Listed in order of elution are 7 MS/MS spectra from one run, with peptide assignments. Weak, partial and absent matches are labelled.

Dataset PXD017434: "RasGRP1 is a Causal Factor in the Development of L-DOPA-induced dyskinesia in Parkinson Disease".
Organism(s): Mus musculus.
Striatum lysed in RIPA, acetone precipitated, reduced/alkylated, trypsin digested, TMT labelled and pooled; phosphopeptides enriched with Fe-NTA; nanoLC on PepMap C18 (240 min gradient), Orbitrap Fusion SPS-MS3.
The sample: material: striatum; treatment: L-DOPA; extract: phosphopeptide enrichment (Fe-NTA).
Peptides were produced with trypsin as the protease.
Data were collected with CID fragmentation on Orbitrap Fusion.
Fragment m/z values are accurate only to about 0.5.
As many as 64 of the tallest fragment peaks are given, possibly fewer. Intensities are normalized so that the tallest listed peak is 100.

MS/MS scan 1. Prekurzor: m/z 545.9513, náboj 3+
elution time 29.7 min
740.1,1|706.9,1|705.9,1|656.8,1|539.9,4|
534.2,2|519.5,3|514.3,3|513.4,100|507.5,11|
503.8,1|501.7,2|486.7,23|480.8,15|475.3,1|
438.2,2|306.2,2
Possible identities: none found
Measured neutral mass: 1634.832 Da

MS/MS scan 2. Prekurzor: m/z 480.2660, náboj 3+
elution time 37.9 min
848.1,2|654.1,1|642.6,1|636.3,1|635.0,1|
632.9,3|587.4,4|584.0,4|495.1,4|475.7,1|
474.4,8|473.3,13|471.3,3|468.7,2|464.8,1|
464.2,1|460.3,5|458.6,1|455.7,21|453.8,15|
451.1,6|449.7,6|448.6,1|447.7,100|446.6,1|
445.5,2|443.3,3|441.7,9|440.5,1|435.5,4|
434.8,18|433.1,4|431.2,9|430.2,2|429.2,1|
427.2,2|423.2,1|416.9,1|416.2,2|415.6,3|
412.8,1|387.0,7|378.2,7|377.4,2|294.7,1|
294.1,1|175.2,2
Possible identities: no peptide assigned
Measured neutral mass: 1437.776 Da

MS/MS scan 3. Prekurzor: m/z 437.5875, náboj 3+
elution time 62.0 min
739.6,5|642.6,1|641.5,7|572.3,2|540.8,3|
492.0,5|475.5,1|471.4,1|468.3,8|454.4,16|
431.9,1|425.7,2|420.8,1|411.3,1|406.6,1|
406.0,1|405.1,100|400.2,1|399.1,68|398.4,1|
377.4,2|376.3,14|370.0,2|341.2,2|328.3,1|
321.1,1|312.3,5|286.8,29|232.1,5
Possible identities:
  [TMT6plex]-IQS[Phospho]TPVK[TMT6plex] (confidence 0.85)
Monoisotopic mass: 1309.7412 Da
Cleavages seen: 2 of 6
Measured neutral mass: 1309.741 Da
Peak annotations:
286.8: y(3) 2+
376.3: y(1)
377.4: y(1) 13C
405.1: precursor-H3PO4 3+
454.4: b(2)-NH3
468.3: b(6) 2+
572.3: y(3)
641.5: b(4)-H3PO4
642.6: b(4)-H3PO4 13C
739.6: b(4)

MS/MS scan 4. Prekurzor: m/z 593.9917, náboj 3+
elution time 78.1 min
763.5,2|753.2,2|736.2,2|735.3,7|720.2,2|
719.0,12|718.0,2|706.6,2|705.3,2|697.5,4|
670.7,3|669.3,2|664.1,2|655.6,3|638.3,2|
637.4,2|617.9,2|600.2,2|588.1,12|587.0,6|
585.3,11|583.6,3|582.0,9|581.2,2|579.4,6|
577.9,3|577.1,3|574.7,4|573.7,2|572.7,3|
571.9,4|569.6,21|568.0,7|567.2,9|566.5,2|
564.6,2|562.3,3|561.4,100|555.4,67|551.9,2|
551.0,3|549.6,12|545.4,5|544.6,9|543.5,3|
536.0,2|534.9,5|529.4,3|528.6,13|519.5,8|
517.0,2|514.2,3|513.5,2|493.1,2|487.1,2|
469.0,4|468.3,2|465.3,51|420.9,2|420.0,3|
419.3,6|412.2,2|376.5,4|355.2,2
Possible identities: no reliable match
Measured neutral mass: 1778.953 Da

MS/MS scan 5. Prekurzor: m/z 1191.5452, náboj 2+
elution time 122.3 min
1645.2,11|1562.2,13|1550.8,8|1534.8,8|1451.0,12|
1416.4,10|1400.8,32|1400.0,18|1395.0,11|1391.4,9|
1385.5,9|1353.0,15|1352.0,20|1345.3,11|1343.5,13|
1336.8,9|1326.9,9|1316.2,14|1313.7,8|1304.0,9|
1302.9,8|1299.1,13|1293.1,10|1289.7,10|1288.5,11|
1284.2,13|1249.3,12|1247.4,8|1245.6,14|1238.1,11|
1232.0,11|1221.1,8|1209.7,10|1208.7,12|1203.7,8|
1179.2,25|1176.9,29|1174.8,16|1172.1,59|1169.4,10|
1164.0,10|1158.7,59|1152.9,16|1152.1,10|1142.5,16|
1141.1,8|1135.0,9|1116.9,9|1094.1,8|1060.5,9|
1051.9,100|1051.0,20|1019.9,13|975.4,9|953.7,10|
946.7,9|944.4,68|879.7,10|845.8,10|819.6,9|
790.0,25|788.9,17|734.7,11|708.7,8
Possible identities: none found
Measured neutral mass: 2381.076 Da

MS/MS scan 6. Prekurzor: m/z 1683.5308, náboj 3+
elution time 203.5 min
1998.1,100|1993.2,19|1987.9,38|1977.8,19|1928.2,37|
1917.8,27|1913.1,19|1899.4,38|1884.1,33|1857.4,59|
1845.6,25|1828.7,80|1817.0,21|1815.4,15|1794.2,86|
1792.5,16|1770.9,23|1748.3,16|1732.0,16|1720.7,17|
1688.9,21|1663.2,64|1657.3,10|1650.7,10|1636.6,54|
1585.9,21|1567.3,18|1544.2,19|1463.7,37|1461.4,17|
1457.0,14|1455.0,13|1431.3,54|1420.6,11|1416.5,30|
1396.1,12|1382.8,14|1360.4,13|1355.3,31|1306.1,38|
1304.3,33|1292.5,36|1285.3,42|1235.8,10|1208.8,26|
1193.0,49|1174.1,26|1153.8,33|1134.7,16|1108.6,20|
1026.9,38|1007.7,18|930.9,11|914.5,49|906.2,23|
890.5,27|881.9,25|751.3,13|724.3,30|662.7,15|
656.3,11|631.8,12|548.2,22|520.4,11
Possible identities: not identified
Measured neutral mass: 5047.571 Da

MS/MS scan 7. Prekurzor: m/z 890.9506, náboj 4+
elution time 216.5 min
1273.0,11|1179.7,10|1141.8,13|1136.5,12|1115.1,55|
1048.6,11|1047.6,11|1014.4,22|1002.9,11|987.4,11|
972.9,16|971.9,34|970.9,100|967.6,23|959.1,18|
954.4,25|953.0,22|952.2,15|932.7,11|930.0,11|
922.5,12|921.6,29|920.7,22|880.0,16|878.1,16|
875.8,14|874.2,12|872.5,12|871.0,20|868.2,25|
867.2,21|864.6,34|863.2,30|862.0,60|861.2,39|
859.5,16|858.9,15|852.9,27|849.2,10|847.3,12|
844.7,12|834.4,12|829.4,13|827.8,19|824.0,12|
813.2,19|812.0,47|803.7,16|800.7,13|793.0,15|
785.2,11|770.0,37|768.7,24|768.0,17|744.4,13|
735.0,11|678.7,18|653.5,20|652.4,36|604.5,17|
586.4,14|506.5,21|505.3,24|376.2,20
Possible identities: unknown
Measured neutral mass: 3559.773 Da